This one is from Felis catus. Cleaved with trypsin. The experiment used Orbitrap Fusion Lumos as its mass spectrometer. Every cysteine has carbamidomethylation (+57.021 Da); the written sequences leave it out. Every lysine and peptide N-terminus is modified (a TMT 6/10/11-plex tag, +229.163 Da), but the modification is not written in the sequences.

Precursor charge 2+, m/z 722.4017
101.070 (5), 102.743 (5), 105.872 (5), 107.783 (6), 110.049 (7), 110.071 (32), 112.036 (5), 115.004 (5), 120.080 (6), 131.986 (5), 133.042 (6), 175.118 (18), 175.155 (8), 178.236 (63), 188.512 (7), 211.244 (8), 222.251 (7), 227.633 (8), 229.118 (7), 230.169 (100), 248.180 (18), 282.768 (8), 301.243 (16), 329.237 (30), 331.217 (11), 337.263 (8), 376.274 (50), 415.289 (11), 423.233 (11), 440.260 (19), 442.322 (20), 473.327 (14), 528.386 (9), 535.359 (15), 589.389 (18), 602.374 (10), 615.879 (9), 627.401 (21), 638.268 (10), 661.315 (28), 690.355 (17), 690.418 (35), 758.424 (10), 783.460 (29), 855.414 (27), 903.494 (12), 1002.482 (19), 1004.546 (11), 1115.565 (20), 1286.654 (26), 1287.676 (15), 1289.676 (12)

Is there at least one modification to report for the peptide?
Negative.

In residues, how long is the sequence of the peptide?
It contains 11 residues.

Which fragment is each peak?
175.12 [y1 +R], 440.26 [y4 +PPA], 855.41 [y8], 1002.48 [y9 +F], 1115.57 [y10 +L], 329.24 [b1 +V], 442.32 [b2 +L], 589.39 [b3 +F], 903.49 [b6 +PGC], 1004.55 [b7 +T], 423.23 [y4-NH3], 301.24 [a1], 120.08 [imm F], 133.04 [imm C(cam)], 230.17 [tag ion]

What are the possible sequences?
  VLFPGCTPPAR | 99%